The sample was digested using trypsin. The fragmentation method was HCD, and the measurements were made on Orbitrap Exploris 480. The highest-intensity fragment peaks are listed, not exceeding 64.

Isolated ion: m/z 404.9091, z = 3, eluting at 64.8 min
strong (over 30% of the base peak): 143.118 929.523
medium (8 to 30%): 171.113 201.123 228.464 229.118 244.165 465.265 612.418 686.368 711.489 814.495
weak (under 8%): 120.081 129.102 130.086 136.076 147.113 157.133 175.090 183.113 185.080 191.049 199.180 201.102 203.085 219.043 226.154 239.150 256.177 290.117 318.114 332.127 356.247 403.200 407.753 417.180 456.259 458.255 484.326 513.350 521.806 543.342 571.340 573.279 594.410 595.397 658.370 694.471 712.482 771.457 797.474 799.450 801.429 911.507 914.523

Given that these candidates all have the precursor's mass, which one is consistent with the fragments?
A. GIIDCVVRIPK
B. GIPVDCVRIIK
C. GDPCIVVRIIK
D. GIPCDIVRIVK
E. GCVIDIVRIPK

Chosen: A (GIIDCVVRIPK).

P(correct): 0.99
Fragment matches: 143.118 a(2), 929.523 y(8), 814.495 y(7), 612.418 y(5), 244.165 y(2), 229.118 internal ID, 465.265 y(8)^2, 201.123 internal ID-CO, 171.113 b(2), 711.489 y(6), 513.350 y(4), 332.127 internal IDC, 407.753 y(7)^2, 521.806 y(9)^2, 129.102 y(1)-H2O, 147.113 y(1), 191.049 internal DC-CO, 356.247 y(6)^2, 219.043 internal DC, 458.255 internal CVVR, 175.090 internal CV-CO, 226.154 y(2)-H2O, 911.507 y(8)-H2O, 318.114 internal DCV, 797.474 y(7)-NH3, 595.397 y(5)-NH3, 130.086 y(1)-NH3, 203.085 internal CV, 456.259 y(8)-H2O^2, 256.177 internal VR, 417.180 internal DCVV